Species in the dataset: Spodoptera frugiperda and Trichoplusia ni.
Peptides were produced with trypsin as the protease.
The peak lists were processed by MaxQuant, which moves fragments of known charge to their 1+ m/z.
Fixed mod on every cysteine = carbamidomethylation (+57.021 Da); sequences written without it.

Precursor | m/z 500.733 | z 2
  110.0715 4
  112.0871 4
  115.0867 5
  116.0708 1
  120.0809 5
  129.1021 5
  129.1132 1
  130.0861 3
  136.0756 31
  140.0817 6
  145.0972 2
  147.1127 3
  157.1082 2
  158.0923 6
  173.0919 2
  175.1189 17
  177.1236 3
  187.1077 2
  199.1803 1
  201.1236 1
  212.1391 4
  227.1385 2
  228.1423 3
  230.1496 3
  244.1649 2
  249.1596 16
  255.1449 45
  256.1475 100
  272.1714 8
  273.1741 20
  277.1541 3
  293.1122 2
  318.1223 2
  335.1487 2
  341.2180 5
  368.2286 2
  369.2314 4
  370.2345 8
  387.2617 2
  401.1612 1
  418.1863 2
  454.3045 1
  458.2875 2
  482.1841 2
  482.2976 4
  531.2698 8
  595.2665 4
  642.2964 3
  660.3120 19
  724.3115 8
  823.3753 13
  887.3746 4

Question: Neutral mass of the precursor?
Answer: Result 999.451 Da; calc: (m/z − 1.00728) × 2.

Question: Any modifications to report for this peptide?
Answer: Yes. Modification entry: oxidation on M5.

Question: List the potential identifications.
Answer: IYELM[Oxidation]CR
ID confidence: 0.99

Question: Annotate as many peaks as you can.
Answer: [(175.1189, "y1 +R"), (335.1487, "y2 +C"), (482.1841, "y3 +M[Oxidation]"), (595.2665, "y4 +L"), (724.3115, "y5 +E"), (887.3746, "y6 +Y"), (277.1541, "b2 +IY"), (157.1082, "y1-H2O"), (158.0923, "y1-NH3"), (318.1223, "y2-NH3"), (418.1863, "y3-CH4SO"), (531.2698, "y4-CH4SO"), (660.3120, "y5-CH4SO"), (823.3753, "y6-CH4SO"), (249.1596, "a2"), (112.0871, "imm R-NH3"), (129.1132, "imm R"), (136.0756, "imm Y")]